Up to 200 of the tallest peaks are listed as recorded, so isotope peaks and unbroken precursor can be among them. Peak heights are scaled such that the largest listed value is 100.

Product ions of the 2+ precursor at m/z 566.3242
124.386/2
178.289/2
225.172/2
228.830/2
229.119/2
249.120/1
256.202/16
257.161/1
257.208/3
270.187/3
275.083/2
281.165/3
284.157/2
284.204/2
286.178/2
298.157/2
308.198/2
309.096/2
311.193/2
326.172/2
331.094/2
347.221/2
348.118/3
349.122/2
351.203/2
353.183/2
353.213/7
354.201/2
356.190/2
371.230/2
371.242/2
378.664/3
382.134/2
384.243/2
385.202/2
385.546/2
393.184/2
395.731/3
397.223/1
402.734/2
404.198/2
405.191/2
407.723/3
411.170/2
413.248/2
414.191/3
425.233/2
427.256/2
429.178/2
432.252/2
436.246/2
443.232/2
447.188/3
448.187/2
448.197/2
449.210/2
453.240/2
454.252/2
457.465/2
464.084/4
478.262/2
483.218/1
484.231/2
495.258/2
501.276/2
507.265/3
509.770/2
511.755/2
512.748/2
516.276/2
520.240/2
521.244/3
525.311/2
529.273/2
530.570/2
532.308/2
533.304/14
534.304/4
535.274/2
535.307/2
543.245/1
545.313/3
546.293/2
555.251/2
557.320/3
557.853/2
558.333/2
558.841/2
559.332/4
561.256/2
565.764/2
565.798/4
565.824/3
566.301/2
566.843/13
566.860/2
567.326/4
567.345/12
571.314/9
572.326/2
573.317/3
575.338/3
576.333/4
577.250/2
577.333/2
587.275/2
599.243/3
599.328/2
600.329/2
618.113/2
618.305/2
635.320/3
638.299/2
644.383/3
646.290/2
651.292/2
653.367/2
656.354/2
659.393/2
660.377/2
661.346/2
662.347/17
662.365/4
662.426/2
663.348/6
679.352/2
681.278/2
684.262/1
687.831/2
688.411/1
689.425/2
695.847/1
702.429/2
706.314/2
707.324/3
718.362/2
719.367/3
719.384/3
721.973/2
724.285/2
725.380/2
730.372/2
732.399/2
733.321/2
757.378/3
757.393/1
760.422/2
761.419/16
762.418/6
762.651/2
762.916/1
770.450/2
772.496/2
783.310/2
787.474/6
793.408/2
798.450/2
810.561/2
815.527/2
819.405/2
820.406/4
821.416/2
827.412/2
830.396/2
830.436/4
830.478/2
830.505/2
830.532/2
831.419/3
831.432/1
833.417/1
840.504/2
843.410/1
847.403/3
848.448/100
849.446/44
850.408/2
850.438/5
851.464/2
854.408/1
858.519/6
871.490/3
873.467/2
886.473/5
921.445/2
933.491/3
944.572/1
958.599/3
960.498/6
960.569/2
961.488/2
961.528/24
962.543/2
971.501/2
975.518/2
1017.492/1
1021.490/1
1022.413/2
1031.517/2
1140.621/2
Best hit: [+57.0215]-LLSVEGSTLR - fairly high, 85%
Error: +3.8 ppm
Backbone bonds with an ion: 6 of 9
Protein match: Unconventional myosin-Ic (MYO1C, O00159)
Stretches of unproven order: S7-R10
Ion assignments: 533.304 is y5, 662.347 is y6, 761.419 is y7, 848.448 is y8, 961.528 is y9, 371.230 is b3, 656.354 is b6, 371.242 is y3-18, 516.276 is y5-17, 830.436 is y8-18, 831.419 is y8-17, 353.213 is b3-18, 725.380 is b7-18, 256.202 is a2, 557.320 is parent-18^2, 229.119 is internal VE, 257.208 is a2+i, 534.304 is y5+i, 535.307 is y5+2i, 663.348 is y6+i, 762.418 is y7+i, 849.446 is y8+i

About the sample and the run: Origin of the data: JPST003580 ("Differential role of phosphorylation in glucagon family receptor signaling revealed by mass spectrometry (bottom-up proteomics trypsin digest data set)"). The sample analysed here came from Homo sapiens. Sample details: strain: FreeStyle 293-F; material: cells; treatment: glucagon (1-29); dose: 1 µM; time: 10 min. Protease for the digest: trypsin.